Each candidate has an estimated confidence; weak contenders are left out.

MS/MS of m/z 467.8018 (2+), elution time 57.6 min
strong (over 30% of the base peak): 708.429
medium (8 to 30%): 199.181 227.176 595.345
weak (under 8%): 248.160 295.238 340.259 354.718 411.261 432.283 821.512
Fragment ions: {"248.160": "y2 +TK", "432.283": "y4 +AL", "595.345": "y5 +Y", "708.429": "y6 +I", "354.718": "y6++", "821.512": "y7 +L", "411.261": "y7++", "227.176": "b2 +IL", "340.259": "b3 +I", "199.181": "a2"}
Proposed sequence: ILIYALTK - 98%
Elemental formula: C46H79N9O11
Error: -0.9 ppm
Cleavages seen: 5 of 7
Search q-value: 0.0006
Precursor neutral mass: 933.589 Da
Order not shown by the fragments: A5-L6, T7-K8

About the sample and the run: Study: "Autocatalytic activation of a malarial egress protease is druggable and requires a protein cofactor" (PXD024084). In terms of species, the sample is from Plasmodium falciparum 3D7. Enzymatic digestion was performed using trypsin. The fragmentation method was CID, and the measurements were made on Orbitrap Fusion Lumos.